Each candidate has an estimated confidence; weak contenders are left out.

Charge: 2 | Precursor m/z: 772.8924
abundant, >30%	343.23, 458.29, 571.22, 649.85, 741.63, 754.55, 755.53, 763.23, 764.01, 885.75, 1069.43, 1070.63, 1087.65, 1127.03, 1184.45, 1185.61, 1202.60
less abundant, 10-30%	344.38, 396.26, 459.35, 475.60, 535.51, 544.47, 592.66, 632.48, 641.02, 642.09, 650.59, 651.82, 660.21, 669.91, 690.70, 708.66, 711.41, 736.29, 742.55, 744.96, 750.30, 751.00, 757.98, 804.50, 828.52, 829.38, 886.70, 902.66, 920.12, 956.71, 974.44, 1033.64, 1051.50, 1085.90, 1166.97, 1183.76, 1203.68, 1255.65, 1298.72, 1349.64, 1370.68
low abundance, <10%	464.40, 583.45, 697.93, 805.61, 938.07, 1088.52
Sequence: VFDGGPSGSGILDPAR, firm
Elemental formula: C67H105N19O23; Error: +4.6 ppm; Explained intensity: 53%; Measured neutral mass: 1543.770 Da; Stretches of unproven order: V1-F2, P6-S7, G10-I11, P14-A15
Peaks accounted for: y3 at 343.23, y4 at 458.29, y4 M+1 at 459.35, y11²⁺ at 535.51, y5 at 571.22, y13²⁺ at 592.66, a7 at 632.48, y14²⁺ at 649.85, b7 at 660.21, y7 at 741.63, y7 M+1 at 742.55, b9 at 804.50, y8 at 828.52, y8 M+1 at 829.38, y9 at 885.75, y9 M+1 at 886.70, b11 at 974.44, y11-H2O at 1051.50, y11 at 1069.43, b12 at 1087.65, b12 M+1 at 1088.52, y13 at 1183.76, b13 at 1202.60, b13 M+1 at 1203.68, y14 at 1298.72, b15 at 1370.68

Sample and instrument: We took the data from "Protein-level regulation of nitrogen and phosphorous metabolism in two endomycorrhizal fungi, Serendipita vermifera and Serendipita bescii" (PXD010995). The sample was taken from Serendipita vermifera MAFF 305830. Sample details: method: 2D LC-MS/MS, LTQ Orbitrap. Proteins were cut into peptides with trypsin. Fragments were measured at unit resolution, so match them within 0.5 m/z.